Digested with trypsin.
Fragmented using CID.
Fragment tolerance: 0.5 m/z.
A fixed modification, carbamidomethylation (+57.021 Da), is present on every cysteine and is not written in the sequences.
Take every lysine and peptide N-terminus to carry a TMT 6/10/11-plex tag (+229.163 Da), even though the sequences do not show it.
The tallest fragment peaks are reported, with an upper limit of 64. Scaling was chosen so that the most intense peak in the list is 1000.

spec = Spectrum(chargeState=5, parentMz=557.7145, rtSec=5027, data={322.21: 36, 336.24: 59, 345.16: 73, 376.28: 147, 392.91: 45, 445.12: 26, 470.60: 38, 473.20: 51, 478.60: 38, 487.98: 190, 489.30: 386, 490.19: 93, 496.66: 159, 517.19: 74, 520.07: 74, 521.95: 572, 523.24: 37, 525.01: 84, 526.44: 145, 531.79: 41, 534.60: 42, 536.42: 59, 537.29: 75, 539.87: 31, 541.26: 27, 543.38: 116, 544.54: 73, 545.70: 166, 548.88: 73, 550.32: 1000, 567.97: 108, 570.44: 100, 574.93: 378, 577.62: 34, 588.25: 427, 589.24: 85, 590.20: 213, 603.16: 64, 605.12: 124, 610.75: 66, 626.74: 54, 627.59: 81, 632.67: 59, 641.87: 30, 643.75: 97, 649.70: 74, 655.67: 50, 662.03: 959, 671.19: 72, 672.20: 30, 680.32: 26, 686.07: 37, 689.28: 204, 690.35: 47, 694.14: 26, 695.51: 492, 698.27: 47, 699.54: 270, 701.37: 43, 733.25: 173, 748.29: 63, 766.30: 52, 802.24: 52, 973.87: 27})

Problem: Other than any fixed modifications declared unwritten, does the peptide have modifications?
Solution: No reportable modification.

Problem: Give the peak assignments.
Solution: 376.28 (y1) | 489.30 (y2) | 605.12 (y9(2+)) | 590.20 (y14(3+)) | 699.54 (y17(3+)) | 345.16 (b1) | 473.20 (b2) | 588.25 (b3) | 689.28 (b4) | 526.44 (b12(3+)) | 695.51 (b17(3+)) | 570.44 (y3-H2O) | 487.98 (b11(3+) or y11(3+)) | 662.03 (y16(3+) or y10(2+)) | 733.25 (y18(3+) or b18(3+)) | 490.19 (y2 isotope) | 589.24 (b3 isotope) | 690.35 (b4 isotope)

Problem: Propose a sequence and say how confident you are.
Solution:
1. DQDTLSQHGIHDGLTVHLVIK | confident

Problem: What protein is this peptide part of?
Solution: Ubiquilin-1 (Ubqln1, Q8R317), residues 78 to 98.

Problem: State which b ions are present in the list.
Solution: b1, b2, b3, b4, b12 and b17.

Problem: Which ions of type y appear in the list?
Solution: y1, y2, y9, y14 and y17.

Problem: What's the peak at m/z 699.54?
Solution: The ion y17(3+) gives the peak at m/z 699.54; it corresponds to the last 17 residues (LSQHGIHDGLTVHLVIK), charge 3+.